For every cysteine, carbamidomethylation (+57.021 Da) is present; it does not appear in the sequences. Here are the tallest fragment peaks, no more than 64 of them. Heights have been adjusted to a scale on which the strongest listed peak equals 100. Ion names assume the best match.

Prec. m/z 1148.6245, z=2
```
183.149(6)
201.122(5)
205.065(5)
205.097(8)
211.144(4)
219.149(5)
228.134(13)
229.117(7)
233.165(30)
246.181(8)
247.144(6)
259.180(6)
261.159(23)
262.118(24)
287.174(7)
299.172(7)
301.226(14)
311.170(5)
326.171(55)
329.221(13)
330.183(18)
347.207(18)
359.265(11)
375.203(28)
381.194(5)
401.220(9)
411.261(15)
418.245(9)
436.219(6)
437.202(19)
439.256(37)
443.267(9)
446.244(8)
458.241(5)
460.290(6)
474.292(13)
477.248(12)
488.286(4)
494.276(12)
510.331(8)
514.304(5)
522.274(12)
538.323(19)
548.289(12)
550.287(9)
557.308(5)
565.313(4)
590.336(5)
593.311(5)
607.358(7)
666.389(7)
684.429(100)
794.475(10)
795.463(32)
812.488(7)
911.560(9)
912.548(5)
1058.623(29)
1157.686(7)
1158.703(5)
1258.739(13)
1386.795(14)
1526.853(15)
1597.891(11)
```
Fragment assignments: 246.181 (y2 +VK) | 359.265 (y3 +L) | 474.292 (y4 +D) | 684.429 (y6 +PL) | 812.488 (y7 +Q) | 911.560 (y8 +V) | 1058.623 (y9 +F) | 1157.686 (y10 +V) | 1258.739 (y11 +T) | 1386.795 (y13 +GA) | 261.159 (b2 +FL) | 522.274 (b5 +FGG) | 794.475 (y7-H2O) | 795.463 (y7-NH3) | 1526.853 (y15-CH4SO) | 1597.891 (y16-CH4SO) | 233.165 (a2) | 494.276 (a5) | 228.134 (internal-GGL) | 262.118 (internal-FGG) | 299.172 (internal-GGLA) | 326.171 (internal-PLD) | 375.203 (internal-FVQ) | 439.256 (internal-PLDL) | 538.323 (internal-PLDLV)
Top hit: FLFGGLAGM(ox)GATVFVQPLDLVK 99%
PTMs: oxidation on M9
Mass error: +0.3 ppm
Share of listed intensity explained: 63%
Backbone bonds with an ion: 12 of 21
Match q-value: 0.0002
Protein match: Mitochondrial 2-oxoglutarate/malate carrier protein (Slc25a11, Q9CR62)
Location: 25-46
Organism: Mus musculus

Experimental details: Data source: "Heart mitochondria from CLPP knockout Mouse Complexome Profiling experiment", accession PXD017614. Sample origin: Mus musculus. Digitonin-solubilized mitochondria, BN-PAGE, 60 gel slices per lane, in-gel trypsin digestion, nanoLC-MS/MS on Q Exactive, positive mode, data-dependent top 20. The sample: material: heart mitochondria; extract: digitonin, BN-PAGE gel slices. The peptides result from digestion with trypsin. Data were collected on Q Exactive. The peak lists were processed by MaxQuant, which moves fragments of known charge to their 1+ m/z.